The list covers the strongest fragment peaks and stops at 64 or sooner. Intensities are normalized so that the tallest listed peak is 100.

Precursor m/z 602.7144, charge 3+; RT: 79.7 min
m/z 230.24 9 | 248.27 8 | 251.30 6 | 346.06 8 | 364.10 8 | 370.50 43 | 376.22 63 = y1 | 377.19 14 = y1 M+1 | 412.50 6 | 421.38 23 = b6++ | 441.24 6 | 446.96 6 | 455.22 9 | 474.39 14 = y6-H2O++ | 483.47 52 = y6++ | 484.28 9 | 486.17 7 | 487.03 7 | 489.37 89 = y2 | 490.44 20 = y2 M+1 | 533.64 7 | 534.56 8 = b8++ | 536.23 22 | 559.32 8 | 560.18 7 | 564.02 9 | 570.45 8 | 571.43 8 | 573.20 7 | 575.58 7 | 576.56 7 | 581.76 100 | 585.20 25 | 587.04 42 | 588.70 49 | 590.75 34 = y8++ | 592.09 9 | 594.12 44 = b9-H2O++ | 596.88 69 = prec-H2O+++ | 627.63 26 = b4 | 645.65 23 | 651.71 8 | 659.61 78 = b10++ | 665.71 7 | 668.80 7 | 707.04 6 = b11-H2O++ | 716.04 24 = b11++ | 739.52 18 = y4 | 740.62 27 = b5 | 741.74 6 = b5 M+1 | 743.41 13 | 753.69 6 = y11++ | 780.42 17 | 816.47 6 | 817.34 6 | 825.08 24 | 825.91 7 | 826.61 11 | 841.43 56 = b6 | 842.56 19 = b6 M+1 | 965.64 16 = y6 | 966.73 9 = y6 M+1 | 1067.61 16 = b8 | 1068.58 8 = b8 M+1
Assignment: (tmt)-AVGK(ac)LTPEHLIK(tmt)
Confidence: almost certain, 99%
Molecular formula: C78[13C]8H146N18[15N]2O21; Intensity explained: 56%; Bonds covered: 7 of 11; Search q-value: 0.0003; Precursor neutral mass: 1805.121 Da

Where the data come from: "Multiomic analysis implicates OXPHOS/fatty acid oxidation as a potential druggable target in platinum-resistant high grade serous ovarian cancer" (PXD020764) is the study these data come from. Taxon: Homo sapiens. The sample: material: cells; health: high grade serous ovarian cancer; extract: acetyl-lysine peptide enrichment (acetylome); multiplexed conditions: cell line pairs (platinum-sensitive and resistant), carboplatin 8 h, 24 h or vehicle, plus bridge channel. Digestion enzyme: trypsin. The mass spectrometer used was Orbitrap Fusion, with CID as the fragmentation method. Fragment m/z values are accurate only to about 0.5.